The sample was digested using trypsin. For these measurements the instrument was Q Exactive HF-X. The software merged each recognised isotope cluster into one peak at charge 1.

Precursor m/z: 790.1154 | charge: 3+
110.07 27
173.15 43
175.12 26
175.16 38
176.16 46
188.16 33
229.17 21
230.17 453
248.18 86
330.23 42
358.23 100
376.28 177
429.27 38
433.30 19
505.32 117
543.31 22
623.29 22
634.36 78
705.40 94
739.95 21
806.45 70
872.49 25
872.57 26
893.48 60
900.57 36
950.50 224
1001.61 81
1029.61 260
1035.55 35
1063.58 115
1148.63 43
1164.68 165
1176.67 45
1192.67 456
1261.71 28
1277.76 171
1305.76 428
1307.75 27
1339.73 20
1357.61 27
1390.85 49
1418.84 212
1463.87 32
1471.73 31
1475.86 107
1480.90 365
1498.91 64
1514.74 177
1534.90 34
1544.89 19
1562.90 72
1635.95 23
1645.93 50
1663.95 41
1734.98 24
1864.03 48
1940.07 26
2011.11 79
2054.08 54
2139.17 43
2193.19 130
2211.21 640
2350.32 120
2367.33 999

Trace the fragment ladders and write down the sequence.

Precursor m/z 790.1154, charge 3+, neutral mass 2367.324 Da.

We read the y series from the C-terminus, starting from water plus a proton (19.018):
y1 376.28: +357.26 = K(+229.16)
y2 505.32: +129.04 = E
y3 634.36: +129.04 = E
y4 705.40: +71.04 = A
y5 806.45: +101.05 = T
y6 893.48: +87.03 = S
y7 950.50: +57.02 = G
y8 1063.58: +113.08 = L/I
y9 1176.67: +113.09 = L/I
y10 1339.73: +163.06 = Y
y? 1940.07: +600.34 = a gap, not read here
y? 2011.11: +71.04 = A
MH+ - last y ion: 357.22 = Q with the terminal +229.16

b ions read from the N-terminal end; the starting point is a proton (1.007):
b1 358.23: +357.22 = Q with the terminal +229.16
b2 429.27: +71.04 = A
b3 543.31: +114.04 = N
b4 900.57: +357.26 = K(+229.16)
b5 1029.61: +129.04 = E
b6 1192.67: +163.06 = Y
b7 1305.76: +113.09 = L/I
b8 1418.84: +113.08 = L/I
b9 1475.86: +57.02 = G
b10 1562.90: +87.04 = S
b11 1663.95: +101.05 = T
b12 1734.98: +71.03 = A
b13 1864.03: +129.05 = E
From the final b ion to the whole peptide (MH+ minus water): 486.29 = a gap that may be E + K(+229.16) (this step gives no order)

Assigned peptide (tmt)-QANK(tmt)EYLLGSTAEEK(tmt), theoretical mass 2367.325 Da. The mass differences alone cannot distinguish L from I.

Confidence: near certain, 99%
Peak identities: 376.28: y1; 505.32: y2; 634.36: y3; 705.40: y4; 806.45: y5; 893.48: y6; 950.50: y7; 1063.58: y8; 1176.67: y9; 1339.73: y10; 1940.07: y13; 2011.11: y14; 358.23: b1; 429.27: b2; 543.31: b3; 900.57: b4; 1029.61: b5; 1192.67: b6; 1305.76: b7; 1418.84: b8; 1475.86: b9; 1562.90: b10; 1663.95: b11; 1734.98: b12; 1864.03: b13; 1544.89: b10-H2O; 1645.93: b11-H2O; 330.23: a1; 872.57: a4; 1001.61: a5; 1164.68: a6; 1277.76: a7; 1390.85: a8; 1534.90: a10; 1635.95: a11; 230.17: whole tag